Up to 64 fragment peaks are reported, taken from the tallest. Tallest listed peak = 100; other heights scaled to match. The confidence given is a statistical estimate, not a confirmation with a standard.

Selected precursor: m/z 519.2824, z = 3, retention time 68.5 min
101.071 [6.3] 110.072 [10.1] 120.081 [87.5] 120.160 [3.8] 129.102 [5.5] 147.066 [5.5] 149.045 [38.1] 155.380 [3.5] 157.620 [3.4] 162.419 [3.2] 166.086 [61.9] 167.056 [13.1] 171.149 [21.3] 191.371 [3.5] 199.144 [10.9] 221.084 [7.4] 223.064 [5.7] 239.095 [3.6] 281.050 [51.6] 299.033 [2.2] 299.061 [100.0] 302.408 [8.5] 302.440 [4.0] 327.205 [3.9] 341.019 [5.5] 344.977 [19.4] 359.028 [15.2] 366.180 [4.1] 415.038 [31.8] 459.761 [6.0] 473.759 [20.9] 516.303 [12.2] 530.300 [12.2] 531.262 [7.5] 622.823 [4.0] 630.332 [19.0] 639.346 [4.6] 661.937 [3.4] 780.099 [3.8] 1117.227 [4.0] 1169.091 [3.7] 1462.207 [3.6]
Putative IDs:
* VVQGKEPAHLMSLF [probable]
Mods: none
Cleavages seen: 5 of 13
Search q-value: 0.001
Peptide ends: one end was not made by the enzyme
Order not fixed by the main ion series: G4-H9, M11-L13
Labelled peaks:
166.086 y1
199.144 b2
327.205 b3
473.759 b9(2+)
530.300 b10(2+)
630.332 b12-H2O(2+)
171.149 a2
101.071 immonium Q
110.072 immonium H
120.081 immonium F

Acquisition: Sample from Homo sapiens. Recorded for this sample: material: synovial fluid; clinical group: knee osteoarthritis. Digestion was done with trypsin. Tandem mass spectra were obtained on Q Exactive HF-X by means of HCD fragmentation.